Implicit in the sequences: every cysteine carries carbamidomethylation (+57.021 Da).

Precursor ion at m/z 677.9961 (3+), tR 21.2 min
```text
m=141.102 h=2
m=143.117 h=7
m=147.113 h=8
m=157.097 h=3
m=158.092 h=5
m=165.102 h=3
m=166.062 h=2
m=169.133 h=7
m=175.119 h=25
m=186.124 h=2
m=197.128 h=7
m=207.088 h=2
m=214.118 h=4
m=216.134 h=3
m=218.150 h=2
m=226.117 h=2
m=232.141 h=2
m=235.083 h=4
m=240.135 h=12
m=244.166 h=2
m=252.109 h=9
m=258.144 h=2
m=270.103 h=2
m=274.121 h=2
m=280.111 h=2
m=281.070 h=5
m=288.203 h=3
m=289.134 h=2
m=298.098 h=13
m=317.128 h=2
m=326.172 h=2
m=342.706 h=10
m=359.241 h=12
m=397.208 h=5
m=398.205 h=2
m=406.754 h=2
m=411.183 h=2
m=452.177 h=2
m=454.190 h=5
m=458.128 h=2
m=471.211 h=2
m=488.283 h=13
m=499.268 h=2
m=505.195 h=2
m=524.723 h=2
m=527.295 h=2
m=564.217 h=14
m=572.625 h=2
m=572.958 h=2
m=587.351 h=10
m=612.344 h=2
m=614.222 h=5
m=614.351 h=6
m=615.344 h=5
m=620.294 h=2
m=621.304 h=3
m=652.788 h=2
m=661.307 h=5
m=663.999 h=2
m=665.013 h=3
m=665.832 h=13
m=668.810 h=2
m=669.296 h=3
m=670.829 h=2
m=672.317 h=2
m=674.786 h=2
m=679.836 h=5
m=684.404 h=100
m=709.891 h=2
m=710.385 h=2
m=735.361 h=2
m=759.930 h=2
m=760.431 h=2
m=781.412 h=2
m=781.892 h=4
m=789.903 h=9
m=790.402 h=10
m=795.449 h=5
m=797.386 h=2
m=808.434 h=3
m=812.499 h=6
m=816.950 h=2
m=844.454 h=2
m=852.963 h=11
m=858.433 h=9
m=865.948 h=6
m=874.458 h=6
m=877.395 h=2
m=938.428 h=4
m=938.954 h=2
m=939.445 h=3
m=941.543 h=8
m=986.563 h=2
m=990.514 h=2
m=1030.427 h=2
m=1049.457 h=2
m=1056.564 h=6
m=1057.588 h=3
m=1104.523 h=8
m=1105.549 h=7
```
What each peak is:
y6: 684.404
y1: 175.119
int. CH: 298.098
y4: 488.283
int. EK-18: 240.135
y3: 359.241
y13^2+ isotope: 790.402
y5: 587.351
y6^2+: 342.706
y13^2+: 789.903
y14^2+: 858.433
y8: 941.543
int. PV-28: 169.133
int. PV: 197.128
y9: 1056.564
y7: 812.499
b3: 454.190
b4: 614.222
int. PVEA: 397.208
y1-17: 158.092
y2: 288.203
b1: 157.097
int. SK: 216.134
y14^3+ isotope: 572.958
int. PVE: 326.172
y12^2+: 709.891
b2: 317.128
int. CH-28: 270.103
int. EK: 258.144
y14^3+: 572.625
y7^2+: 406.754
int. CHC: 458.128
a2: 289.134
b10^2+: 674.786
prec-17^3+: 672.317
Assignment: (carb)-ICHCFSKDEKPVEAIR, 0.99
PTMs: carbamylation on the N-terminus
Molecular formula: C86H138N26O27S2
Monoisotopic mass: 2030.9666 Da
Precursor mass error: -0.1 ppm
From protein: DnaJ homolog subfamily C member 3 (DNAJC3, Q13217)
Residues: 312-327

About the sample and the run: The sample material stems from Homo sapiens. The sample: material: lung tissue; clinical group: lung squamous cell carcinoma tumor; method: label-free LC-MS/MS, Q Exactive, basic reversed-phase fractionation; fraction: bRPLC fraction 01. Proteins were proteolysed with trypsin. Ions fragmented via HCD.